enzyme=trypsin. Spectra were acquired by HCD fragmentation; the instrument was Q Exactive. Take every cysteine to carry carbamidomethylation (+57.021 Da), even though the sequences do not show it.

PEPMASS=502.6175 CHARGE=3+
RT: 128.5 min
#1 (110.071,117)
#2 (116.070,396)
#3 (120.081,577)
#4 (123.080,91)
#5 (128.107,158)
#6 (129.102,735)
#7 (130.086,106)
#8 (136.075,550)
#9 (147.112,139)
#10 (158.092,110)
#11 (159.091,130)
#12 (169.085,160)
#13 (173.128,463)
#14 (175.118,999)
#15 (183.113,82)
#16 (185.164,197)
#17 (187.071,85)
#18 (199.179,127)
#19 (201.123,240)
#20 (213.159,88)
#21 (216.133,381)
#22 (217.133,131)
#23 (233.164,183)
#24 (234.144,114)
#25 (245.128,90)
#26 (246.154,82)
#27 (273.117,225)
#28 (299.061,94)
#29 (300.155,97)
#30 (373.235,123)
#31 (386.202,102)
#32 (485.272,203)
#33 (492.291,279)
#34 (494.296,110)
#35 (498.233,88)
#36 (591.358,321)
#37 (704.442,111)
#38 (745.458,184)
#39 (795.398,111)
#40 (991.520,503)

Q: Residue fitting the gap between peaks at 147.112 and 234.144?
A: With a residue mass of 87.032, serine (S) matches the gap of 87.032.

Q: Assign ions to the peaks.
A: 147.112 (y1), 234.144 (y2), 494.296 (y4), 795.398 (y6), 991.520 (y8), 201.123 (b2), 129.102 (y1-H2O), 130.086 (y1-NH3), 216.133 (y2-H2O), 183.113 (b2-H2O), 173.128 (a2), 498.233 (internal PVWD), 120.081 (immonium F), 159.091 (immonium W)

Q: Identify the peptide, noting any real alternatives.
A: VTVSKPVWDFLSK (prob. 0.99)
Further peaks fit a co-eluting peptide: EGLIVGFIR (2+, m/z 502.30): 175.118 (y1), 187.071 (b2), 300.155 (b3), 492.291 (y4), 591.358 (y5), 704.442 (y6)